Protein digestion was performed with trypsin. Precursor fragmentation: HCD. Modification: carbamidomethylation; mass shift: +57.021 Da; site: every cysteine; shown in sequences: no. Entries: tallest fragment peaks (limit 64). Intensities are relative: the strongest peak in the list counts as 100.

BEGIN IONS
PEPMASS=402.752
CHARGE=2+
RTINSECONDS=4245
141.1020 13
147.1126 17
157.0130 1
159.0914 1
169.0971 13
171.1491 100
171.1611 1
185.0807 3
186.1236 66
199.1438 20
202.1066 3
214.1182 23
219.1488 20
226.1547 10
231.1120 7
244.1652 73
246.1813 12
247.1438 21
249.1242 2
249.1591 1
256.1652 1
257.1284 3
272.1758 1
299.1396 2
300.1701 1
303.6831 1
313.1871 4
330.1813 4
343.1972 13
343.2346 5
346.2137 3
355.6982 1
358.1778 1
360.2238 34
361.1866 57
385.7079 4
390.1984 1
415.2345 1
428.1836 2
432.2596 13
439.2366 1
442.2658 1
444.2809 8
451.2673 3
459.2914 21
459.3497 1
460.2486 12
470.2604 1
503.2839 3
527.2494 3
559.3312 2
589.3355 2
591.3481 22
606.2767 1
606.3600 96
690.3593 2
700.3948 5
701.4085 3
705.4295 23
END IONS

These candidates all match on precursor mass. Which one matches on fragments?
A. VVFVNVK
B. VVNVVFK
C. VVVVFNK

Answer: A (VVFVNVK).

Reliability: very high, 99%
Peak identities: a2 (171.1491) | y5 (606.3600) | y3 (360.2238) | y6 (705.4295) | y4 (459.2914) | int. VF (247.1438) | int. VF-CO (219.1488) | b2 (199.1438) | y1 (147.1126) | y3-NH3 (343.1972) | y2 (246.1813) | int. VNV (313.1871) | b3 (346.2137) | y5-NH3 (589.3355) | y4-NH3 (442.2658) | y5++ (303.6831)
Probably co-isolated: NVFTVPK, charge 2, m/z 402.73; its peaks: b2 (214.1182) | y2 (244.1652) | y3 (343.2346) | b3 (361.1866) | y4 (444.2809) | y5 (591.3481)